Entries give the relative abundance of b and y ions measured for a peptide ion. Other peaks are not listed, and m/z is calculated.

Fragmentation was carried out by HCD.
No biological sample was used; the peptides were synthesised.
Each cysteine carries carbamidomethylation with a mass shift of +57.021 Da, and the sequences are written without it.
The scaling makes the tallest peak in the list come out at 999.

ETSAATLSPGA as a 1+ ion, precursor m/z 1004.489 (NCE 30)
m/z: 231.098; Int: 40 (b2)
m/z: 244.129; Int: 30 (y3)
m/z: 331.161; Int: 999 (y4)
m/z: 389.167; Int: 60 (b4)
m/z: 444.245; Int: 190 (y5)
m/z: 460.204; Int: 80 (b5)
m/z: 545.293; Int: 30 (y6)
m/z: 561.251; Int: 120 (b6)
m/z: 674.336; Int: 70 (b7)

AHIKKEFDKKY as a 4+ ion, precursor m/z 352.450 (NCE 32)
m/z: 182.081; Int: 460 (y1)
m/z: 209.103; Int: 999 (b2)
m/z: 219.639; Int: 130 (y3 2+)
m/z: 277.153; Int: 40 (y4 2+)
m/z: 289.692; Int: 40 (b5 2+)
m/z: 310.176; Int: 350 (y2)
m/z: 322.187; Int: 200 (b3)
m/z: 350.687; Int: 100 (y5 2+)
m/z: 354.214; Int: 40 (b6 2+)
m/z: 400.233; Int: 140 (y9 3+)
m/z: 409.240; Int: 70 (b10 3+)
m/z: 438.271; Int: 170 (y3)
m/z: 445.919; Int: 400 (y10 3+)
m/z: 479.256; Int: 100 (y7 2+)
m/z: 485.261; Int: 60 (b8 2+)
m/z: 543.303; Int: 240 (y8 2+)
m/z: 553.298; Int: 80 (y4)
m/z: 700.366; Int: 60 (y5)
m/z: 829.409; Int: 60 (y6)
m/z: 957.504; Int: 30 (y7)

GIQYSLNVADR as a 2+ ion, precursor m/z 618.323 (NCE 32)
m/z: 171.113; Int: 300 (b2)
m/z: 175.119; Int: 320 (y1)
m/z: 290.146; Int: 50 (y2)
m/z: 299.171; Int: 390 (b3)
m/z: 361.183; Int: 210 (y3)
m/z: 460.251; Int: 170 (y4)
m/z: 462.235; Int: 40 (b4)
m/z: 533.270; Int: 20 (y9 2+)
m/z: 549.267; Int: 20 (b5)
m/z: 574.294; Int: 589 (y5)
m/z: 687.378; Int: 490 (y6)
m/z: 774.410; Int: 929 (y7)
m/z: 937.474; Int: 999 (y8)
m/z: 1065.532; Int: 250 (y9)

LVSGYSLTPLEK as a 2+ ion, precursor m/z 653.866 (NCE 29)
m/z: 147.113; Int: 40 (y1)
m/z: 213.160; Int: 519 (b2)
m/z: 276.155; Int: 50 (y2)
m/z: 300.192; Int: 80 (b3)
m/z: 357.213; Int: 30 (b4)
m/z: 389.239; Int: 10 (y3)
m/z: 475.763; Int: 30 (y8 2+)
m/z: 486.292; Int: 569 (y4)
m/z: 520.277; Int: 20 (b5)
m/z: 547.790; Int: 20 (y10 2+)
m/z: 587.340; Int: 200 (y5)
m/z: 597.324; Int: 10 (y11 2+)
m/z: 607.309; Int: 10 (b6)
m/z: 700.424; Int: 110 (y6)
m/z: 787.456; Int: 350 (y7)
m/z: 950.519; Int: 110 (y8)
m/z: 1007.541; Int: 170 (y9)
m/z: 1094.573; Int: 999 (y10)
m/z: 1193.641; Int: 40 (y11)

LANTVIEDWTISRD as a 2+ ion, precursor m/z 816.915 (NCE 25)
m/z: 185.128; Int: 60 (b2)
m/z: 290.146; Int: 30 (y2)
m/z: 299.171; Int: 90 (b3)
m/z: 377.178; Int: 150 (y3)
m/z: 400.219; Int: 150 (b4)
m/z: 490.262; Int: 80 (y4)
m/z: 499.287; Int: 240 (b5)
m/z: 591.310; Int: 120 (y5)
m/z: 612.372; Int: 60 (b6)
m/z: 724.854; Int: 40 (y12 2+)
m/z: 741.414; Int: 50 (b7)
m/z: 750.396; Int: 20 (b13 2+)
m/z: 760.373; Int: 10 (y13 2+)
m/z: 777.389; Int: 100 (y6)
m/z: 856.441; Int: 20 (b8)
m/z: 892.416; Int: 170 (y7)
m/z: 1021.458; Int: 400 (y8)
m/z: 1042.520; Int: 10 (b9)
m/z: 1134.543; Int: 999 (y9)
m/z: 1143.568; Int: 20 (b10)
m/z: 1233.611; Int: 190 (y10)
m/z: 1334.659; Int: 80 (y11)
m/z: 1448.702; Int: 40 (y12)

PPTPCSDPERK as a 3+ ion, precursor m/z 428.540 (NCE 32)
m/z: 147.113; Int: 20 (y1)
m/z: 152.111; Int: 10 (y2 2+)
m/z: 195.113; Int: 20 (b2)
m/z: 265.158; Int: 350 (y4 2+)
m/z: 296.160; Int: 80 (b3)
m/z: 303.214; Int: 50 (y2)
m/z: 432.257; Int: 90 (y3)
m/z: 446.203; Int: 20 (y7 2+)
m/z: 494.729; Int: 200 (y8 2+)
m/z: 529.309; Int: 999 (y4)
m/z: 545.253; Int: 40 (y9 2+)
m/z: 553.244; Int: 50 (b5)
m/z: 593.780; Int: 20 (y10 2+)
m/z: 640.276; Int: 20 (b6)
m/z: 644.336; Int: 30 (y5)
m/z: 731.368; Int: 60 (y6)
m/z: 755.303; Int: 100 (b7)
m/z: 891.399; Int: 30 (y7)
m/z: 988.452; Int: 60 (y8)

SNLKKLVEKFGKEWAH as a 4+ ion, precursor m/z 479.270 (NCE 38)
m/z: 156.077; Int: 999 (y1)
m/z: 202.082; Int: 320 (b2)
m/z: 227.114; Int: 230 (y2)
m/z: 315.166; Int: 60 (b3)
m/z: 335.669; Int: 20 (y5 2+)
m/z: 364.180; Int: 30 (y6 2+)
m/z: 413.193; Int: 110 (y3)
m/z: 437.714; Int: 50 (y7 2+)
m/z: 501.761; Int: 80 (y8 2+)
m/z: 520.827; Int: 10 (b9 2+)
m/z: 533.972; Int: 40 (y13 3+)
m/z: 542.236; Int: 80 (y4)
m/z: 566.283; Int: 50 (y9 2+)
m/z: 571.356; Int: 30 (b5)
m/z: 571.666; Int: 20 (y14 3+)
m/z: 615.817; Int: 50 (y10 2+)
m/z: 670.331; Int: 30 (y5)
m/z: 672.359; Int: 70 (y11 2+)
m/z: 684.440; Int: 20 (b6)
m/z: 727.352; Int: 120 (y6)
m/z: 736.406; Int: 50 (y12 2+)
m/z: 800.454; Int: 30 (y13 2+)
m/z: 874.421; Int: 110 (y7)
m/z: 1002.516; Int: 30 (y8)
m/z: 1131.558; Int: 20 (y9)

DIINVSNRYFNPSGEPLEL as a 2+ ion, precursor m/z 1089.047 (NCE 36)
m/z: 132.102; Int: 30 (y1)
m/z: 229.118; Int: 270 (b2)
m/z: 261.145; Int: 170 (y2)
m/z: 342.202; Int: 120 (b3)
m/z: 374.229; Int: 90 (y3)
m/z: 456.245; Int: 140 (b4)
m/z: 471.281; Int: 999 (y4)
m/z: 538.280; Int: 20 (b9 2+)
m/z: 555.314; Int: 80 (b5)
m/z: 600.324; Int: 20 (y5)
m/z: 642.346; Int: 10 (b6)
m/z: 841.430; Int: 180 (y8)
m/z: 912.490; Int: 90 (b8)
m/z: 955.473; Int: 10 (y9)
m/z: 1075.553; Int: 50 (b9)
m/z: 1222.621; Int: 110 (b10)
m/z: 1336.664; Int: 200 (b11)

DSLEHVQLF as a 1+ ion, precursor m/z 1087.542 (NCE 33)
m/z: 166.086; Int: 30 (y1)
m/z: 279.170; Int: 20 (y2)
m/z: 316.150; Int: 30 (b3)
m/z: 407.229; Int: 20 (y3)
m/z: 445.193; Int: 70 (b4)
m/z: 582.252; Int: 999 (b5)
m/z: 643.356; Int: 100 (y5)
m/z: 681.320; Int: 569 (b6)
m/z: 772.399; Int: 10 (y6)
m/z: 809.379; Int: 360 (b7)
m/z: 922.463; Int: 110 (b8)

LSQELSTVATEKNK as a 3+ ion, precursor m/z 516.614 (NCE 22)
m/z: 147.113; Int: 10 (y1)
m/z: 201.123; Int: 240 (b2)
m/z: 329.182; Int: 10 (b3)
m/z: 345.693; Int: 20 (y6 2+)
m/z: 445.751; Int: 20 (y8 2+)
m/z: 458.225; Int: 50 (b4)
m/z: 489.267; Int: 90 (y9 2+)
m/z: 545.809; Int: 170 (y10 2+)
m/z: 610.330; Int: 380 (y11 2+)
m/z: 619.341; Int: 50 (y5)
m/z: 674.359; Int: 869 (y12 2+)
m/z: 690.378; Int: 80 (y6)
m/z: 701.365; Int: 10 (b13 2+)
m/z: 717.875; Int: 999 (y13 2+)

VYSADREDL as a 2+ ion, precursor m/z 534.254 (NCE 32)
m/z: 263.139; Int: 100 (b2)
m/z: 484.720; Int: 10 (y8 2+)
m/z: 532.273; Int: 50 (y4)
m/z: 647.299; Int: 60 (y5)
m/z: 718.337; Int: 120 (y6)
m/z: 805.369; Int: 999 (y7)
m/z: 936.406; Int: 20 (b8)
m/z: 968.432; Int: 230 (y8)